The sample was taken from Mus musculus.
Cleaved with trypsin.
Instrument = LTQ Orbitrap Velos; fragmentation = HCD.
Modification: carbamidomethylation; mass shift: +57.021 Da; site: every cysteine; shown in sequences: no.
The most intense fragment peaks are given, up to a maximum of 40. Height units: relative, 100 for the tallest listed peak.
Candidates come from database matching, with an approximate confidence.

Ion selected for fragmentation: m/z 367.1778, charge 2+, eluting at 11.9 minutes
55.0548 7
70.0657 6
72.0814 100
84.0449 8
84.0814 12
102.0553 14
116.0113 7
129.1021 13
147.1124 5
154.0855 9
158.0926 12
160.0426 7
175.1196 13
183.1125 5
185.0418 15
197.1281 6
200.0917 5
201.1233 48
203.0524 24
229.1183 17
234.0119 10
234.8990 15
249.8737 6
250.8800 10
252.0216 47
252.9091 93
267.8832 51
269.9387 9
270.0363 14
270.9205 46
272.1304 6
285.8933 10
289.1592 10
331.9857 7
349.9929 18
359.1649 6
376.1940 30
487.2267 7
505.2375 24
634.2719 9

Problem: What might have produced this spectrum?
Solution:
#1 VEESGGR (prob. 0.99)

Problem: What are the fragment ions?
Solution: imm. V = 72.0814; imm. E-H2O = 84.0449; imm. E = 102.0553; y1-NH3 = 158.0926; y1 = 175.1196; a2 = 201.1233; b2 = 229.1183; y3-NH3 = 272.1304; y3 = 289.1592; y4-NH3 = 359.1649; y4 = 376.1940; y5-H2O = 487.2267; y5 = 505.2375; y6 = 634.2719

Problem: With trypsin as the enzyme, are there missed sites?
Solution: None.